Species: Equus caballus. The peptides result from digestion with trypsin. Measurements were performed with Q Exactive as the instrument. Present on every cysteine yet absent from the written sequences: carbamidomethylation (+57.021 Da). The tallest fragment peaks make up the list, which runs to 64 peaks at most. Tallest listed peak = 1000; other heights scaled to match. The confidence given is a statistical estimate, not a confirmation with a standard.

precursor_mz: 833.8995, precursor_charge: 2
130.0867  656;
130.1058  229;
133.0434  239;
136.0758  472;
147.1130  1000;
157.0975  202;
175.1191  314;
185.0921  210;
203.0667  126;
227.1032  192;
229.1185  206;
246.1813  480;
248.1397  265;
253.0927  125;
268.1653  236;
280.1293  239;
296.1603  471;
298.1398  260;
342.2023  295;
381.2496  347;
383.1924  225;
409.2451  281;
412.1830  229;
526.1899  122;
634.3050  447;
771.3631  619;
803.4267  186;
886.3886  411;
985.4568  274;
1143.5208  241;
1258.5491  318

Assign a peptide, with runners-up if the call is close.
(pyro)-QALLDSAVDHGSDEVK
Match confidence: 0.99

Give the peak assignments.
| m/z | ion |
|---|---|
| 147.1130 | y1 +K |
| 246.1813 | y2 +V |
| 634.3050 | y6 |
| 771.3631 | y7 +H |
| 886.3886 | y8 +D |
| 985.4568 | y9 +V |
| 1143.5208 | y11 +SA |
| 1258.5491 | y12 +D |
| 296.1603 | b3 +(pyro)-QAL |
| 409.2451 | b4 +L |
| 130.0867 | y1-NH3 |
| 268.1653 | a3 |
| 381.2496 | a4 |
| 203.0667 | int. DS |
| 229.1185 | int. LD |
| 253.0927 | int. DH |
| 342.2023 | int. LLD |

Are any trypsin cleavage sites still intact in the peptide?
No.

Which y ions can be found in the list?
y1, y2, y6, y7, y8, y9, y11 and y12.